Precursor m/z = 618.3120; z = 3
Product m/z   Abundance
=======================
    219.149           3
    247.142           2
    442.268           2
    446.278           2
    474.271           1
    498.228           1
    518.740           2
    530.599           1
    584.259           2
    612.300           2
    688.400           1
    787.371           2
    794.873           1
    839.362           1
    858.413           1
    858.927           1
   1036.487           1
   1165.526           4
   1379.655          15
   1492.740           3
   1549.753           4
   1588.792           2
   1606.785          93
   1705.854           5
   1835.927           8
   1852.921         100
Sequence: FVGGIK(hib)EDTEEHHLR 0.90
Modifications: hydroxyisobutyrylation on K6
Molecular formula: C81H125N23O27
Calculated monoisotopic mass: 1851.9115 Da
Precursor error: +1.4 ppm
Bonds covered: 7 of 14
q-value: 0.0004
Measured neutral mass: 1851.914 Da
Termini: one end was not made by the enzyme
Order taken from the database: D8-R15
Identified fragments: 219.149: a2, 247.142: b2, 442.268: int(GGIK(hib)), 446.278: a5, 474.271: b5, 518.740: y8 2+, 612.300: parent-H2O 3+, 688.400: b6, 1036.487: y8, 1165.526: y9, 1379.655: y10, 1492.740: y11, 1549.753: y12, 1588.792: y13-H2O, 1606.785: y13, 1705.854: y14, 1852.921: parent

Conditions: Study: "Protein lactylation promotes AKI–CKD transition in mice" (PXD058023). Sample source (organism): Mus musculus. Sample details: material: kidney. Enzyme: trypsin. Recorded on timsTOF Pro. Charge deconvolution was applied to those fragments whose charge was readable.